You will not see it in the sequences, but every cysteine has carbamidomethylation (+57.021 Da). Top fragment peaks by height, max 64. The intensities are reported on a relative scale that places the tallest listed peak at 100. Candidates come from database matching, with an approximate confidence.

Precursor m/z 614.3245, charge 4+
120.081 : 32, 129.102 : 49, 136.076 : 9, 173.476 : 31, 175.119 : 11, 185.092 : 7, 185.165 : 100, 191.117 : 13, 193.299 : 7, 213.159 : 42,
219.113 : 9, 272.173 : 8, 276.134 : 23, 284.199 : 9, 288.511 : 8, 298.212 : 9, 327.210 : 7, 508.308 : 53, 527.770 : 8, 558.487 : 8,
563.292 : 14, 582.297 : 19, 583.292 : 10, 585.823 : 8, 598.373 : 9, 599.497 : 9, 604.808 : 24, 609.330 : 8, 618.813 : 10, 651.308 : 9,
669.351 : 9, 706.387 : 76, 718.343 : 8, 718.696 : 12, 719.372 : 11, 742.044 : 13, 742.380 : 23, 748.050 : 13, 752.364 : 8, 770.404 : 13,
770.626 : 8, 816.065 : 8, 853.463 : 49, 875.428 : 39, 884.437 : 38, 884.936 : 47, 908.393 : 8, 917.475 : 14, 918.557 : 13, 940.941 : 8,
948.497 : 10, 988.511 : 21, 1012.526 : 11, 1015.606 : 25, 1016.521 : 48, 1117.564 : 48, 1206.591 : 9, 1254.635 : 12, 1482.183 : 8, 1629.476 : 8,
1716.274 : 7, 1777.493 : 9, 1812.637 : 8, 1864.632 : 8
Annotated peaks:
m/z 175.119: y1
m/z 609.330: y5
m/z 706.387: y6
m/z 853.463: y7
m/z 1016.521: y8
m/z 1117.564: y9
m/z 1254.635: y10
m/z 884.437: y15^2+
m/z 948.497: y16^2+
m/z 1012.526: y18^2+
m/z 748.050: y20^3+
m/z 213.159: b2
m/z 284.199: b3
m/z 669.351: b13^2+
m/z 618.813: y10-H2O^2+
m/z 719.372: y12-NH3^2+
m/z 875.428: y15-H2O^2+
m/z 185.165: a2
m/z 185.092: internal PS
m/z 191.117: internal AF-CO
m/z 219.113: internal AF
m/z 276.134: internal AFG
m/z 651.308: internal PESSLH
m/z 120.081: imm. F
m/z 136.076: imm. Y
m/z 884.936: y15^2+ M+1
Match: VLAFGAKPESSLHTYFPSFLSR
Match probability: 99%
Other candidates: none in contention
Modifications: none
Elemental formula: C116H172N28O31
Calculated monoisotopic mass: 2453.2743 Da
Mass error: -2.2 ppm
Share of listed intensity explained: 57%
Bonds covered: 12 of 21
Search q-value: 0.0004
Neutral mass: 2453.269 Da
Order not shown by the fragments: V1-L2, G5-A6, P8-L12, S18-S21

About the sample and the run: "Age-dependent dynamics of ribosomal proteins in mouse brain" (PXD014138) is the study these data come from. The analysed material came from Mus musculus. Sample details: strain: CD-1 IGS. Enzyme: trypsin. Acquisition instrument: Orbitrap Fusion.